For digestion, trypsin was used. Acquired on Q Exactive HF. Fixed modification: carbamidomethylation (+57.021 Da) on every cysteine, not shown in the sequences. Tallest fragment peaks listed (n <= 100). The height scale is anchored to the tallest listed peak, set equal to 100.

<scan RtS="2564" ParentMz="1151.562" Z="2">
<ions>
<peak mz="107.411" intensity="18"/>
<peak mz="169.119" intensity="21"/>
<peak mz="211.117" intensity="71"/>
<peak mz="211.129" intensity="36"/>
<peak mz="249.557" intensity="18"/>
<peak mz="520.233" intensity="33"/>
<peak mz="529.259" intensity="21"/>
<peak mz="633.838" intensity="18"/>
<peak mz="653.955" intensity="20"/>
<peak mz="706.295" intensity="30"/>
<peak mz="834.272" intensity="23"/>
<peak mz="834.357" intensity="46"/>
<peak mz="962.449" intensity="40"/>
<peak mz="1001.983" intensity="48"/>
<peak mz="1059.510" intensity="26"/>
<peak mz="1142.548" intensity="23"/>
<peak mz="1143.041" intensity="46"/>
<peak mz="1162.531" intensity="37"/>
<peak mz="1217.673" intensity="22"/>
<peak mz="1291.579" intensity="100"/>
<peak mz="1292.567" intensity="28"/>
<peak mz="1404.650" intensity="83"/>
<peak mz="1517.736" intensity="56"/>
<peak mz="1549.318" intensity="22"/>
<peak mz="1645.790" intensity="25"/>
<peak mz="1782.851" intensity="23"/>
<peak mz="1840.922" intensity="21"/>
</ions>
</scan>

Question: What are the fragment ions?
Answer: {"y4+": 520.233, "b5+": 529.259, "y6+": 706.295, "y7+": 834.357, "y8+": 962.449, "y17++": 1001.983, "y18++": 1059.510, "p-H2O++": 1142.548, "p-NH3++": 1143.041, "y10+": 1162.531, "y11+": 1291.579, "y12+": 1404.650, "y13+": 1517.736, "y14+": 1645.790}

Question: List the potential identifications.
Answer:
* LADTQQQLIEAEKQADESER (confidence 99%)

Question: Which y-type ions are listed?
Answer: y4, y6, y7, y8, y10, y11, y12, y13, y14, y17 and y18.

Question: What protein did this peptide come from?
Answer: Tropomyosin-like (LOC116303629, A0A6P8IPS3, Actinia tenebrosa), residues 64 to 83.

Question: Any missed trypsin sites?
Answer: Missed cleavage count: 1; located after K13.

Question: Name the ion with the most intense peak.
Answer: That's y11+ at m/z 1291.579, in other words the last 11 residues (EAEKQADESER), charge 1+.